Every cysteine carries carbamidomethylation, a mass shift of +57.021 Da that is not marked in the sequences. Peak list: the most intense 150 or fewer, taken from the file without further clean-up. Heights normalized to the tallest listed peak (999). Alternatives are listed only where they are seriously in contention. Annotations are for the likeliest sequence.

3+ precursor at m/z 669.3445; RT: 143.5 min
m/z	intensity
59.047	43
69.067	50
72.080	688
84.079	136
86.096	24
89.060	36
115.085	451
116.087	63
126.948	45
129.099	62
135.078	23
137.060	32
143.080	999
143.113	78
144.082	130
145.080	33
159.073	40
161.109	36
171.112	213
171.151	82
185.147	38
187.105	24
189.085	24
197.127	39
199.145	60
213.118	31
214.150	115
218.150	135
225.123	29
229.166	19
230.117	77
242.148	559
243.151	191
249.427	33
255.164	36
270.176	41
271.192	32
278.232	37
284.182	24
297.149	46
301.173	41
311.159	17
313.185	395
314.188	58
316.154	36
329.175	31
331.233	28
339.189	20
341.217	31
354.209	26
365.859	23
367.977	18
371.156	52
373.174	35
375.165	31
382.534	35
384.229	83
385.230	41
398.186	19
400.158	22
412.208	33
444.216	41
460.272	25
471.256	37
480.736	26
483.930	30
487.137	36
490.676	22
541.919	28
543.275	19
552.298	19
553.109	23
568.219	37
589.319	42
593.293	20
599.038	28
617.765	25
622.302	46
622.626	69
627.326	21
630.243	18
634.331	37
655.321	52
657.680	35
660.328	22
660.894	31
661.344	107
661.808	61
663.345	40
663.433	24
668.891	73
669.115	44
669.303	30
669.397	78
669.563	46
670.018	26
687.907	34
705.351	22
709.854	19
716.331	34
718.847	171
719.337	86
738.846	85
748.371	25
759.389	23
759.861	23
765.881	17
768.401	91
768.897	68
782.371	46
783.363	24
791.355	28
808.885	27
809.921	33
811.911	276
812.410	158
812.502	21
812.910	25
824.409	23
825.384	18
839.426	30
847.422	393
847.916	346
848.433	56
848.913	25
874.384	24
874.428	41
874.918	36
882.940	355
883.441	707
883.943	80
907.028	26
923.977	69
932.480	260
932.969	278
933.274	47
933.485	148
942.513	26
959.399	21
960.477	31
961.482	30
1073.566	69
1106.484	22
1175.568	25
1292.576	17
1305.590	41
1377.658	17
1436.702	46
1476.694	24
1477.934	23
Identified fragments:
* 218.150 = y(2)
* 331.233 = y(3)
* 460.272 = y(4)
* 589.319 = y(5)
* 412.208 = y(7)++
* 960.477 = y(8)
* 480.736 = y(8)++
* 1073.566 = y(9)
* 661.344 = y(11)++
* 1436.702 = y(12)
* 718.847 = y(12)++
* 768.401 = y(13)++
* 811.911 = y(14)++
* 847.422 = y(15)++
* 882.940 = y(16)++
* 932.480 = y(17)++
* 143.080 = b(1)
* 242.148 = b(2)
* 313.185 = b(3)
* 384.229 = b(4)
* 471.256 = b(5)
* 709.854 = y(12)-H2O++
* 759.389 = y(13)-H2O++
* 759.861 = y(13)-NH3++
* 874.428 = y(16)-NH3++
* 923.977 = y(17)-NH3++
* 115.085 = a(1)
* 663.345 = p-H2O+++
* 171.112 = internal VA
* 187.105 = internal SV
* 373.174 = internal ASVD
* 72.080 = imm V
* 86.096 = imm L/I
* 116.087 = a(1) 13C
* 144.082 = b(1) 13C
* 243.151 = b(2) 13C
* 314.188 = b(3) 13C
* 385.230 = b(4) 13C
* 768.897 = y(13)++ 13C
* 812.410 = y(14)++ 13C
* 812.910 = y(14)++ 13C2
* 847.916 = y(15)++ 13C
* 883.441 = y(16)++ 13C
* 883.943 = y(16)++ 13C2
* 961.482 = y(8) 13C
Sequence: (+43.01)-VVAASVDTFLHYAEEIAK (confidence 0.85)
Modified residues: carbamylation on the N-terminus; Theoretical neutral mass: 2005.0157 Da; Precursor error: -2.0 ppm; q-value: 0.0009; Taxon: Haloferax mediterranei

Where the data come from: The material is from Haloferax mediterranei ATCC 33500. Sample details: strain: R-4 (ATCC 33500); material: membrane fraction (detergent micelles); genotype: wild type; treatment: anaerobic with 50 mM nitrate (denitrifying); time: 6 days anaerobic incubation; medium: 20% salt water with 0.5% yeast extract; extract: Triton X-100 solubilised membrane proteins; method: reversed-phase peptide LC, positive ESI QTOF, Auto MS/MS. For digestion, trypsin was used. Precursor fragmentation: CID.